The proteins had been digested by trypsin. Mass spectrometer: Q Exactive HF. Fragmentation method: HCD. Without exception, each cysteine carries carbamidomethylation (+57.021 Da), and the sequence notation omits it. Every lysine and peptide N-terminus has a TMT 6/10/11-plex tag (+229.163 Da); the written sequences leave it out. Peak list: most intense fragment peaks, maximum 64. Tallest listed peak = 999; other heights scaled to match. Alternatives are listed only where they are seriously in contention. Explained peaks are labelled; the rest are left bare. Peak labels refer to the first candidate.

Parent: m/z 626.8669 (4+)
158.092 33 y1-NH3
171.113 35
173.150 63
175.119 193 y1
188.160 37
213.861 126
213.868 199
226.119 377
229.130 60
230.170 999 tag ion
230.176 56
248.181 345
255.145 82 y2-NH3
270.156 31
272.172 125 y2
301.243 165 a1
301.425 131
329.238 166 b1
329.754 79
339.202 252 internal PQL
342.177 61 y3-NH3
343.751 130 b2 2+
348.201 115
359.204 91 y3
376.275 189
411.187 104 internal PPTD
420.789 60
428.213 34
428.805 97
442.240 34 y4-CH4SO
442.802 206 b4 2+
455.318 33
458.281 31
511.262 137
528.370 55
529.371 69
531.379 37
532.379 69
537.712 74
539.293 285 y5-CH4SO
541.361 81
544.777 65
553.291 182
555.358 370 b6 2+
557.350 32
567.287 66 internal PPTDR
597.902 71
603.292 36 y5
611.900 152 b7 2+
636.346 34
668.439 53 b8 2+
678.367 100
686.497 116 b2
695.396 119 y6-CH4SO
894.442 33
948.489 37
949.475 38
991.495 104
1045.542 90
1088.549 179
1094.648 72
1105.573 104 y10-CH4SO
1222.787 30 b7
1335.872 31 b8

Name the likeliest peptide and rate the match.
VKPTPQLLPPTDRPM(+15.99)SPR [0.99]

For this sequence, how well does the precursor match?
Theory gives m/z 626.8660; the error is then +1.4 ppm.

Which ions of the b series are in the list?
b1, b2, b4, b6, b7 and b8.